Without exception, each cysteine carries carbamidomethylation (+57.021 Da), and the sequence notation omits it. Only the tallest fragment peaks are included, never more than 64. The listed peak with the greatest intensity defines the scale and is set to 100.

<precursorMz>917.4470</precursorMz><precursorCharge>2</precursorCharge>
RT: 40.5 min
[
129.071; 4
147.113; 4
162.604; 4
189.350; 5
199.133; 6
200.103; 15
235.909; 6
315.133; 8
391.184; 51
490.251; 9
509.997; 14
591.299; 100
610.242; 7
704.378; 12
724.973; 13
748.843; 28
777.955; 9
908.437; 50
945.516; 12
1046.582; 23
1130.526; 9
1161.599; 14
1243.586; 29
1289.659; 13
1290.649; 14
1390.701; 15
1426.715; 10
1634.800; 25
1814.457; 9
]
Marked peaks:
y1: 147.113
b2: 200.103
b3: 315.133
y3: 391.184
y4: 490.251
y5: 591.299
y6: 704.378
parent-NH3²⁺: 908.437
y8: 945.516
y9: 1046.582
y10: 1161.599
y11: 1289.659
y12: 1390.701
Interpretation: AQDQTQDTQLITVDEK via the M+1 peak
Confidence in the match: 65%
Lower-ranked matches: AQDQ[+0.9840]TQDTQLITVDEK (confidence 25%); other (confidence 10%)
Deamidation and a 13C precursor both add about 1 Da.
From protein: NADH dehydrogenase [ubiquinone] iron-sulfur protein 4, mitochondrial (NDUFS4, O43181)

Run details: The sample derives from Homo sapiens. Dissociation method: HCD.